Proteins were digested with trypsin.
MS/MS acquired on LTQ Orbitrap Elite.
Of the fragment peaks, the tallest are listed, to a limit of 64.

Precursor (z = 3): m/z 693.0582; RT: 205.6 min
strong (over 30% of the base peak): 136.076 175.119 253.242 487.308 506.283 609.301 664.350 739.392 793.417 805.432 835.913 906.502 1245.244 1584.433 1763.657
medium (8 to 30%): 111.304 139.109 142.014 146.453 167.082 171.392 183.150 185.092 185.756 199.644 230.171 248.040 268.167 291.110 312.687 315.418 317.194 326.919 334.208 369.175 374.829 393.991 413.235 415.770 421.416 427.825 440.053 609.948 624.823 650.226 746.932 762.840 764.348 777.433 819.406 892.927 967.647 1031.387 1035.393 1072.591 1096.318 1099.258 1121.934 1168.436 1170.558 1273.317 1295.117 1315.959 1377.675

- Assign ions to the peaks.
  175.119 -> y1 +R, 317.194 -> y3 +AA, 609.301 -> y5 +YE, 793.417 -> y7 +AL, 906.502 -> y8 +L, 506.283 -> b2 +(+229.16)-EF, 805.432 -> b5 +GEL, 1072.591 -> b8 +PLG, 777.433 -> y15-18(2+), 268.167 -> PLG internal, 136.076 -> immonium Y, 230.171 -> tag ion

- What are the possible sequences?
  1) (+229.16)-EFGELPLGVLALYEAAR [90%]